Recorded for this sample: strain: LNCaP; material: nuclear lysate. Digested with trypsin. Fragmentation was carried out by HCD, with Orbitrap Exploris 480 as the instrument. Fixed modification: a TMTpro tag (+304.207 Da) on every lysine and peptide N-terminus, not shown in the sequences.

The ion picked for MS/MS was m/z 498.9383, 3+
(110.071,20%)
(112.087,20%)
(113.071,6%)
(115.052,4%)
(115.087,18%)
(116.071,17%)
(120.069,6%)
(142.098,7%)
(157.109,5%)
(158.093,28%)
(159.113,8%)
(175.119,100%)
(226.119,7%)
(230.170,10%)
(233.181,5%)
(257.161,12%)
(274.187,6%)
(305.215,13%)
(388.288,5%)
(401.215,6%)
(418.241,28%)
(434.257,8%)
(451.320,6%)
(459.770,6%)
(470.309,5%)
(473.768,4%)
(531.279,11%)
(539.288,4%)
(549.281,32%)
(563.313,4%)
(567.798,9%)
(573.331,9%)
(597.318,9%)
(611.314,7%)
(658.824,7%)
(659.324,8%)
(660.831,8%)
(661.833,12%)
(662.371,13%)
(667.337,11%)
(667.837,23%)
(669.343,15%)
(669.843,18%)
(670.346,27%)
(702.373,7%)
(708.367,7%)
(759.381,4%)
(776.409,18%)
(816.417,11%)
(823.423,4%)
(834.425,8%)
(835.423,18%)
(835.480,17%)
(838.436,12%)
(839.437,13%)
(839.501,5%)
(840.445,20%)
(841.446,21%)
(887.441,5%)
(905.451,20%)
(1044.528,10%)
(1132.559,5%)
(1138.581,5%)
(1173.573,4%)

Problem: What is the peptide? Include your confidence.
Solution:
- ERENLMGSVR | high

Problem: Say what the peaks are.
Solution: y1+ 175.119, y2+ 274.187, y4+ 418.241, y5+ 549.281, y6+ 662.371, y7+ 776.409, y8+ 905.451, y9++ 531.279, b1+ 434.257, b5++ 473.768, b6++ 539.288, b7++ 567.798, b8++ 611.314, y1-H2O+ 157.109, y1-NH3+ 158.093, y2-NH3+ 257.161, y4-NH3+ 401.215, y7-NH3+ 759.381, y8-H2O+ 887.441, y9-NH3+ 1044.528, b2-NH3+ 573.331, b3-NH3+ 702.373, b4-NH3+ 816.417, imm. R-NH3 112.087, cleaved tag 305.215

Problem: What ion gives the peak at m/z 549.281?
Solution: Identity of m/z 549.281: y5+ - the last 5 residues (MGSVR), charge 1+.

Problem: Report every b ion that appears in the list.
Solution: b1, b5, b6, b7 and b8.